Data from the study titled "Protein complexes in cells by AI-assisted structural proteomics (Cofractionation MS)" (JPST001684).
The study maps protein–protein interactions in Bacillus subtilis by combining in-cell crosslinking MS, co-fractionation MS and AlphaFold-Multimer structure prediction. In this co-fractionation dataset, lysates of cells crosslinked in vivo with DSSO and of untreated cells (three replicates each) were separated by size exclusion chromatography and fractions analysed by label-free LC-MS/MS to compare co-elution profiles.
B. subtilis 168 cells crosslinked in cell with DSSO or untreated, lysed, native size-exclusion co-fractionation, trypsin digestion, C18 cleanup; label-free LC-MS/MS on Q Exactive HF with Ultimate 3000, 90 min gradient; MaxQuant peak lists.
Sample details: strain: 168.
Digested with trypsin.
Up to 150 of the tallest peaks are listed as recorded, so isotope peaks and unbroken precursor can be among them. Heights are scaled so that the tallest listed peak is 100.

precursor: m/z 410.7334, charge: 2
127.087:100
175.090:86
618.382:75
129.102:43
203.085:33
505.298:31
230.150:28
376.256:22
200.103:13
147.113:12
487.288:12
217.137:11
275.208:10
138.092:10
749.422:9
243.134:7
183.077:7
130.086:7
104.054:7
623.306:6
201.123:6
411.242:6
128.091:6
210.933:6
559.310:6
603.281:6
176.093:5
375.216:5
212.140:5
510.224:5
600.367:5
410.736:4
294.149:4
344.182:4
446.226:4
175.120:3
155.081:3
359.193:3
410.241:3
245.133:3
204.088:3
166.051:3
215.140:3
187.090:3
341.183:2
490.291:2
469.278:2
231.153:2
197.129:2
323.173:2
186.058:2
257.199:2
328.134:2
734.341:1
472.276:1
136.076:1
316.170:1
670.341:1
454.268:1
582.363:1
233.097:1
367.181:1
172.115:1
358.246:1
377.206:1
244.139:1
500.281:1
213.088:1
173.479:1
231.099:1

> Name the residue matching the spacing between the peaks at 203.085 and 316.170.
A residue mass of 113.084, that of leucine or isoleucine (L/I), matches the observed gap of 113.085.

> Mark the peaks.
104.054	imm(M)
129.102	y1-H2O+
130.086	y1-NH3+
147.113	y1+
175.090	a2+
176.093	a2+ isotope
203.085	b2+
204.088	b2+ isotope
212.140	internal TK-H2O
213.088	internal ET-H2O
215.140	internal IE-CO
217.137	internal MI-CO
230.150	internal TK
231.099	internal ET
231.153	internal TK isotope
243.134	internal IE
244.139	internal IE isotope
245.133	internal MI
257.199	y2-H2O+
275.208	y2+
316.170	b3+
341.183	internal ETK-H2O
344.182	internal IET
358.246	y3-H2O+
359.193	internal ETK
375.216	y6++
376.256	y3+
410.736	precursor++
472.276	internal IETK
487.288	y4-H2O+
505.298	y4+
600.367	y5-H2O+
618.382	y5+
749.422	y6+

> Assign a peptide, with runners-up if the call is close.
AMIETKK [secure, 99%]

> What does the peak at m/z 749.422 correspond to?
The signal at m/z 749.422 is annotated y6+: the last 6 residues (MIETKK), charge 1+.

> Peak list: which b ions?
b2 and b3.

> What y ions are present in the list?
y1, y2, y3, y4, y5 and y6.

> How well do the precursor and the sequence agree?
The calculated m/z is 410.7335, so the error is -0.2 ppm.